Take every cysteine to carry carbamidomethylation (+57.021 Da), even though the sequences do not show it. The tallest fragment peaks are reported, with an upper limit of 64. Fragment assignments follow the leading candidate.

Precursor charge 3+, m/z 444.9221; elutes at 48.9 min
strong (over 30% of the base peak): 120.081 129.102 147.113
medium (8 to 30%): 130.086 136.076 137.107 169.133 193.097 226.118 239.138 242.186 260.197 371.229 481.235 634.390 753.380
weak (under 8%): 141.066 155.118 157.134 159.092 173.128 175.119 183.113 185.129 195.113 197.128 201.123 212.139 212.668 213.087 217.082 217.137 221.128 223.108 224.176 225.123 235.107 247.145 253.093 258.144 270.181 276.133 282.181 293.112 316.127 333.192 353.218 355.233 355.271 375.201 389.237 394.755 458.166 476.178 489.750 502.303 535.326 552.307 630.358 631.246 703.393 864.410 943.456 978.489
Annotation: 129.102: y1-H2O; 130.086: y1-NH3; 136.076: immonium Y; 147.113: y1; 169.133: b3-H2O++; 224.176: b2-H2O; 242.186: b2; 260.197: y2; 282.181: b5-NH3++; 355.271: b3; 371.229: y3-H2O; 389.237: y3; 481.235: y9-NH3++; 489.750: y9++; 552.307: y4; 753.380: y7; 864.410: y8-NH3; 978.489: y9
Peptide matches:
1. IKLPQGGSYELK (prob. 99%)
Modifications: none | Backbone bonds with an ion: 7 of 11 | Organism: Treponema denticola | Observed mass: 1331.744 Da

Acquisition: The biological material was derived from Treponema denticola ATCC 35405. The sample: strain: ATCC 35405. The protein sample was treated with trypsin for digestion. Acquisition was done on Q Exactive.